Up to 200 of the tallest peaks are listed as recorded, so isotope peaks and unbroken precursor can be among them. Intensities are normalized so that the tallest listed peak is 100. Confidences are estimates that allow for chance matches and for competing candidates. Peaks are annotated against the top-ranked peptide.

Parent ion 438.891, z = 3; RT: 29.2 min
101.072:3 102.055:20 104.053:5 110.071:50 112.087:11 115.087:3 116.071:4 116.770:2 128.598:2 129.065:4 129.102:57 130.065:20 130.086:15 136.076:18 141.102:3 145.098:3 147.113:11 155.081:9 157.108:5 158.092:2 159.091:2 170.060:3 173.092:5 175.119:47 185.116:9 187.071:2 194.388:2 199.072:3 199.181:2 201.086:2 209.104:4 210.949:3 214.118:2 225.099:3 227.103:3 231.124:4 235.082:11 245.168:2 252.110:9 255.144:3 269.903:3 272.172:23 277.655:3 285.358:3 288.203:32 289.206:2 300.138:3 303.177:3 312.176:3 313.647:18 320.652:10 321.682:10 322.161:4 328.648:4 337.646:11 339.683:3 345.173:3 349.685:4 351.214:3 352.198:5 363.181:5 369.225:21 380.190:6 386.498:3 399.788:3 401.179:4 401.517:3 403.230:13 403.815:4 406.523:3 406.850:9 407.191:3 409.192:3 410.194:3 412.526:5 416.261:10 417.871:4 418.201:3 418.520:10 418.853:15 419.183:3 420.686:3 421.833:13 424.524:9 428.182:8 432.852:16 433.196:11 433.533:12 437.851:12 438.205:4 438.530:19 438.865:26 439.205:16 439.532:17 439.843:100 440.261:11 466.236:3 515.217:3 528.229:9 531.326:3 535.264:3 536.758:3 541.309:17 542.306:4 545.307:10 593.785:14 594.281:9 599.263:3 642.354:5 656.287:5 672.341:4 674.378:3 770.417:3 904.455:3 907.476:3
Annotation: 102.055 Imm-E, 104.053 Imm-M, 112.087 Imm-R-NH3, 157.108 y1-H2O, 158.092 y1-NH3, 175.119 y1, 185.116 y3++, 255.144 y2-NH3, 272.172 y2, 313.647 b5-NH3++, 322.161 b5++, 351.214 y3-H2O, 352.198 y3-NH3, 369.225 y3, 401.179 int. RED, 515.217 int. NRED, 541.309 y5, 593.785 y10++
Top hit: KNREDMTAPPR
Estimated confidence: 99%
PTMs: none
Chemical formula: C53H91N19O18S
Calculated mass: 1313.6510 Da
Intensity explained: 21%
Source protein: Dynein axonemal heavy chain 17 (DNAH17, Q9UFH2)
Location: 4359-4369
Precursor neutral mass: 1313.651 Da

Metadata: Material from Homo sapiens was analysed. Enzyme used for proteolysis: trypsin. Fragmentation by HCD.